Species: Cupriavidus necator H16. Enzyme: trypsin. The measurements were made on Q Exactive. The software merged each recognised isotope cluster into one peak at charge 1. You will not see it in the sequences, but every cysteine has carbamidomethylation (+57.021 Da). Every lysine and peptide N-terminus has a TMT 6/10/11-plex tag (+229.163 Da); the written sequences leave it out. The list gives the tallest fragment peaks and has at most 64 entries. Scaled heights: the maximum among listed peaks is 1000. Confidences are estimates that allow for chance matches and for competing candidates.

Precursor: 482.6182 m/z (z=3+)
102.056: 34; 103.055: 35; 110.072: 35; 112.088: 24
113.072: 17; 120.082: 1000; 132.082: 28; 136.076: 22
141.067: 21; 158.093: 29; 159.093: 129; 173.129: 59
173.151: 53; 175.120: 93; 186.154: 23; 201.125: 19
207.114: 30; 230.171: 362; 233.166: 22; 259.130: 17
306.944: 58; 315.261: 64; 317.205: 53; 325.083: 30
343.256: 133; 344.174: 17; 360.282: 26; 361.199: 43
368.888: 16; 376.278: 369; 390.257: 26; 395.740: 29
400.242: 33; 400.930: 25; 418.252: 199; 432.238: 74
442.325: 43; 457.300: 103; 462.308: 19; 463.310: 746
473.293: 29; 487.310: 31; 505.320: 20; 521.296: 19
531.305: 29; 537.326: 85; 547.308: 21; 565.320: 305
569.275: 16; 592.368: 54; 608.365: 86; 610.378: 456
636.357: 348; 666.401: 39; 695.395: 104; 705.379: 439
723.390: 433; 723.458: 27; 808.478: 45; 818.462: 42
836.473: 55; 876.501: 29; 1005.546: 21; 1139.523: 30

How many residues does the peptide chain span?
It has 9 residues.

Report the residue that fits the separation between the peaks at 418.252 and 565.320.
The gap comes to 147.068. The residue that fits is phenylalanine (F), residue mass 147.068.

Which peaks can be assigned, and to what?
y_1 +K 376.278, y_2 +S 463.310, y_3 +F 610.378, y_4 +L 723.458, b_1 +S 317.205, b_2 +T 418.252, b_3 +F 565.320, b_4 +A 636.357, b_5 +S 723.390, b_6 +L 836.473, y_3-H2O 592.368, b_2-H2O 400.242, b_3-H2O 547.308, b_5-H2O 705.379, b_6-H2O 818.462, a_2 390.257, a_3 537.326, a_4 608.365, a_5 695.395, a_6 808.478, int(SL-CO) 173.129, int(SL) 201.125, immonium F 120.082, cleaved tag 230.171

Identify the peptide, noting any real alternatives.
STFASLFSK
Certainty: 99%